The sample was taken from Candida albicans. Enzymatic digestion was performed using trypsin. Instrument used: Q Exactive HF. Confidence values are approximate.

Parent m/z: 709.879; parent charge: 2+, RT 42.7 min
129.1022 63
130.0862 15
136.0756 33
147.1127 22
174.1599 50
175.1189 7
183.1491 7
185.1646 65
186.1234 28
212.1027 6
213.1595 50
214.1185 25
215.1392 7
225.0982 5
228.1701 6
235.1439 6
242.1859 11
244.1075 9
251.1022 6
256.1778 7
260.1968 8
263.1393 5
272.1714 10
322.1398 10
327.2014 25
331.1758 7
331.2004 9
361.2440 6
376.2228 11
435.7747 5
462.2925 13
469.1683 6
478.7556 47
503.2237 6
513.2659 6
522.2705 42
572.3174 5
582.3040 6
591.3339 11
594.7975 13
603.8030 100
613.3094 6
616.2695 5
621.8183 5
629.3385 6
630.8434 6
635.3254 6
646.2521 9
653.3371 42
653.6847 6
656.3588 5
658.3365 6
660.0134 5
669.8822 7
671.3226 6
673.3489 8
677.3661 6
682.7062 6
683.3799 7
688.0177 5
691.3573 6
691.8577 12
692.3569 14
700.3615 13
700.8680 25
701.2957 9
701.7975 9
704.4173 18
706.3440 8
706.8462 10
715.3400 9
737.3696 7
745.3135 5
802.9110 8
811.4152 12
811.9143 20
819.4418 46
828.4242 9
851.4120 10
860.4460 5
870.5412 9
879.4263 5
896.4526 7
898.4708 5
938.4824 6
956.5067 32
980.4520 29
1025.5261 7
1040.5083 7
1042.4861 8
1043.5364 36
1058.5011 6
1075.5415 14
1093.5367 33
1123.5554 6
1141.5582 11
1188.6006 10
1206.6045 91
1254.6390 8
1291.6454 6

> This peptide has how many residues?
It contains 12 residues.

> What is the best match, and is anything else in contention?
  IVYSHDIETTLK (confidence 0.99)

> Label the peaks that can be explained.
{"y1-H2O": 129.1022, "y1-NH3": 130.0862, "immonium Y": 136.0756, "y1": 147.1127, "a2": 185.1646, "b2": 213.1595, "internal TL": 215.1392, "internal SH": 225.0982, "internal VY-CO": 235.1439, "y2-H2O": 242.1859, "internal YS": 251.1022, "y2": 260.1968, "internal VY": 263.1393, "y3": 361.2440, "b3": 376.2228, "y4": 462.2925, "y8++": 478.7556, "y9-H2O++": 513.2659, "y9++": 522.2705, "b5-H2O": 582.3040, "y5": 591.3339, "y10-H2O++": 594.7975, "y10++": 603.8030, "y11++": 653.3371, "precursor-H2O++": 700.8680, "y6": 704.4173, "b6": 715.3400, "y7": 819.4418, "b7": 828.4242, "y8": 956.5067, "y9-H2O": 1025.5261, "b9-H2O": 1040.5083, "y9": 1043.5364, "b10-H2O": 1141.5582, "y10": 1206.6045, "b11-H2O": 1254.6390}

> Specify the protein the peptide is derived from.
Reticulon-like protein (CAALFM_C404800WA, A0A1D8PM53), residues 154 to 165.

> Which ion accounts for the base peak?
m/z 603.8030 is assigned as y10++, that is, the last 10 residues (YSHDIETTLK), charge 2+.

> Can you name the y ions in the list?
y1, y2, y3, y4, y5, y6, y7, y8, y9, y10 and y11.

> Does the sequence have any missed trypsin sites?
No site was missed.